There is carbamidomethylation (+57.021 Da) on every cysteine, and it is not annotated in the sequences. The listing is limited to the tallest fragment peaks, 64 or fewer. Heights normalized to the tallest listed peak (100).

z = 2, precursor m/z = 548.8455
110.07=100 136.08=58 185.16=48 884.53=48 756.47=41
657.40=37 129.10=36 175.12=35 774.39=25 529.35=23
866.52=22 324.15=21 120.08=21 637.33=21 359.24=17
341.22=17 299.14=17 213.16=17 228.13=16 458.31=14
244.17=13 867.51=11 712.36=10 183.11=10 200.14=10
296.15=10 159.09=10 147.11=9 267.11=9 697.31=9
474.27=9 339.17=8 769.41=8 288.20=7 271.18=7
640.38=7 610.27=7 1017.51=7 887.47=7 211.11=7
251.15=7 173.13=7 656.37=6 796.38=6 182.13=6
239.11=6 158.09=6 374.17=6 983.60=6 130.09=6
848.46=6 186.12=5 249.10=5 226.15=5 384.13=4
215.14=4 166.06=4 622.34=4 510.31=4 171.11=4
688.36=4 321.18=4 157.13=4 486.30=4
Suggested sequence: IVQVQAGIIR
Confidence: low
Competing matches: IVQVQAGILR, low
Measured neutral mass: 1095.676 Da
Annotation (first sequence):
175.12,y1
288.20,y2
458.31,y4
529.35,y5
657.40,y6
756.47,y7
884.53,y8
983.60,y9
213.16,b2
341.22,b3
158.09,y1-NH3
271.18,y2-NH3
640.38,y6-NH3
867.51,y8-NH3
185.16,a2

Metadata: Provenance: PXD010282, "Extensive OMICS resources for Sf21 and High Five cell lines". The study's record names Spodoptera frugiperda and Trichoplusia ni. Sample details: strain: Sf21; material: cells; extract: tryptic peptides, high pH reversed-phase prefractionated; method: MaxQuant Andromeda peak list, HCD FTMS. Digestion of the proteins employed trypsin. These are deconvoluted peaks, so an ion of higher charge, the precursor included, can appear at its 1+ m/z.